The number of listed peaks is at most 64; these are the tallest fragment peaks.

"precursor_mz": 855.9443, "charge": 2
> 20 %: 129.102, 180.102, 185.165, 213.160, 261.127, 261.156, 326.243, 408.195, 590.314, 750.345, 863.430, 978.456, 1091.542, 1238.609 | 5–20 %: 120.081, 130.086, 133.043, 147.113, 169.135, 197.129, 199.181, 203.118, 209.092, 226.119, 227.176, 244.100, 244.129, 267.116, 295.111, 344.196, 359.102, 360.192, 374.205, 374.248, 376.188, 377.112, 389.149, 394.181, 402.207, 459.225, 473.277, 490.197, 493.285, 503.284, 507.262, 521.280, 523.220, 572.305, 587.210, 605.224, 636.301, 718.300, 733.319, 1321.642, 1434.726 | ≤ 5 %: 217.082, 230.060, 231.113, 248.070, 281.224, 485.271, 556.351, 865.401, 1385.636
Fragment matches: {"120.08": "F immonium", "129.10": "y1-H2O", "130.09": "y1-NH3", "133.04": "C(cam) immonium", "147.11": "y1", "185.17": "a2", "199.18": "int(LL-CO)", "213.16": "b2", "217.08": "int(SE)", "227.18": "int(LL)", "230.06": "int(C[+57.0215]S-H2O)", "244.13": "y2-NH3", "248.07": "int(C[+57.0215]S)", "261.13": "int(LM[+15.9949])", "261.16": "y2", "267.12": "int(M[+15.9949]F-CO)", "295.11": "int(M[+15.9949]F)", "326.24": "b3", "359.10": "int(C[+57.0215]SE-H2O)", "376.19": "int(FLD)", "377.11": "int(C[+57.0215]SE)", "389.15": "int(DIC[+57.0215])", "408.20": "int(LM[+15.9949]F)", "473.28": "b4", "485.27": "y4-H2O", "490.20": "int(IC[+57.0215]SE)", "503.28": "y4", "521.28": "int(LLM[+15.9949]F)", "523.22": "int(M[+15.9949]FLD)", "556.35": "b5-CH4SO", "572.31": "y5-H2O", "590.31": "y5", "733.32": "y6-NH3", "750.35": "y6", "863.43": "y7", "978.46": "y8", "1091.54": "y9", "1238.61": "y10", "1321.64": "y11-CH4SO", "1385.64": "y11", "1434.73": "y12-CH4SO"}
Putative peptide: VLLM[+15.9949]FLDIC[+57.0215]SELNK
How sure: 99%
Modified residues: oxidation on M4 and carbamidomethylation on C9 | Elemental formula: C76H127N17O23S2 | Theoretical neutral mass: 1709.8732 Da | Cleavages seen: 11 of 13 | Species: Homo sapiens | Precursor neutral mass: 1709.874 Da | Stretches of unproven order: V1-L2, E11-L12

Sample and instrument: Species sampled: Homo sapiens. Recorded for this sample: material: ejaculated spermatozoa. Enzymatic digestion was performed using trypsin. Fragmentation was carried out by HCD.